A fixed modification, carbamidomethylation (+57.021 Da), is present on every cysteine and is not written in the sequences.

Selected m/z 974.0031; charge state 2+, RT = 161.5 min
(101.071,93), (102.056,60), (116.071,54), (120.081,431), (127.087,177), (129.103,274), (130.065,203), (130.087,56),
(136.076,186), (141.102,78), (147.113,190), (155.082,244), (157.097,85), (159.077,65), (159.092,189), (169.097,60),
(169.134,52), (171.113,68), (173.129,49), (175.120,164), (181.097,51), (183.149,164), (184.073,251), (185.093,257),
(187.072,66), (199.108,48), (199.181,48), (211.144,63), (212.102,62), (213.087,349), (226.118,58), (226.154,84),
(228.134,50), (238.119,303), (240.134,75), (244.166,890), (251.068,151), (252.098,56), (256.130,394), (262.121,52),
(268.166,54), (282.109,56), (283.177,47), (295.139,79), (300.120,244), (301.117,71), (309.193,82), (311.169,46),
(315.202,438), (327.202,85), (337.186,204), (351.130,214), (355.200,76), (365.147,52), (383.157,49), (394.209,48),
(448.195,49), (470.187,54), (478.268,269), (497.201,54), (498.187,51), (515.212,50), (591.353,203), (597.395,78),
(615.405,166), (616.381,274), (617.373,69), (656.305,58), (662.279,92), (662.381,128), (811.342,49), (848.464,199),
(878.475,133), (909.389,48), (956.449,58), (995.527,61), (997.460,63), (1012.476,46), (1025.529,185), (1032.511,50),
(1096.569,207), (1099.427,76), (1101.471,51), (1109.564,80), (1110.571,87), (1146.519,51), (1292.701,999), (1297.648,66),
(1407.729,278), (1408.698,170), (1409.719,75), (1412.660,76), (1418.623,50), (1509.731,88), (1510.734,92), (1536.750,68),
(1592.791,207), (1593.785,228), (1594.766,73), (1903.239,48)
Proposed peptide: GPTVGQDPVAFFDQLLSR
Conf.: near certain
Formula: C88H135N23O27; Calculated mass: 1945.9898 Da; Mass error: +1.0 ppm; Protein: Uncharacterized protein (D9Q98_007998, A0A9D4YTV4); Location: 338-355; Taxon: Chlorella vulgaris; Precursor neutral mass: 1945.992 Da; Order not fixed by the main ion series: G1-P2, G5-Q6, P8-V9, A10-F11, F12-D13, Q14-S17
Fragment ions: 101.071 = imm Q; 120.081 = imm F; 127.087 = a2; 155.082 = b2; 175.120 = y1; 228.134 = a3; 238.119 = b3-H2O; 256.130 = b3; 268.166 = internal-PVA; 301.117 = internal-GQD; 327.202 = a4; 337.186 = b4-H2O; 355.200 = b4; 394.209 = b5-H2O; 616.381 = y5; 878.475 = y7; 1096.569 = y9; 1292.701 = y11; 1407.729 = y12

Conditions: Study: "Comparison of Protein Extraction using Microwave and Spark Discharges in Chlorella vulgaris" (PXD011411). Species of origin: Chlorella vulgaris. Conditions of this sample: material: whole cells; treatment: spark discharge; extract: pellet; time: directly processed. Digested with trypsin. Instrument: Q Exactive; fragmentation: HCD.